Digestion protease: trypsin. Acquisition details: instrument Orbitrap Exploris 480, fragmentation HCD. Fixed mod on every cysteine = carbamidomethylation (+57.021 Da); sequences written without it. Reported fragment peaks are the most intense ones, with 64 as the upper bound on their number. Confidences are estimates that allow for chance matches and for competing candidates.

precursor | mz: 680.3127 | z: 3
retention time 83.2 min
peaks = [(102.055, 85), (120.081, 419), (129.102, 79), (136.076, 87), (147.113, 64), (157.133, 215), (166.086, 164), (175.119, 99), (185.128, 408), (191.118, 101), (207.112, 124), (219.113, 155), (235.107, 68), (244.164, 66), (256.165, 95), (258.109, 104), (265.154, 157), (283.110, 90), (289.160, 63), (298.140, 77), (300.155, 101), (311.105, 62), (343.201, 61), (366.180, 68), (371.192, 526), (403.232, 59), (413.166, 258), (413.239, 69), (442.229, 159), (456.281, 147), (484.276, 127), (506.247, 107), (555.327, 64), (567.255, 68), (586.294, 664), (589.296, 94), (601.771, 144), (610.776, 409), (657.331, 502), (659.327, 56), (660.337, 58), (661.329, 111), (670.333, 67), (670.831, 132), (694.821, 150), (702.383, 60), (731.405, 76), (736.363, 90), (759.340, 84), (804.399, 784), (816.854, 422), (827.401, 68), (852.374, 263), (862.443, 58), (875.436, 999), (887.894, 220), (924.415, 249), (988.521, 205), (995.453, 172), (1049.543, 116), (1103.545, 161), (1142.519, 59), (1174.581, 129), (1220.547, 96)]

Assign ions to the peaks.
816.854: b15²⁺
120.081: Imm-F
610.776: b11²⁺
852.374: b16²⁺
413.166: int(PAED)
887.894: b17²⁺
166.086: y1
265.154: y2
694.821: b13²⁺
601.771: b11-H2O²⁺
506.247: b4
258.109: int(DAA)
1220.547: b11
102.055: Imm-E
759.340: b14²⁺
298.140: int(PAE)
567.255: b10²⁺

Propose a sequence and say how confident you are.
RPDHPWEGSASPAEDAAVF [very strong]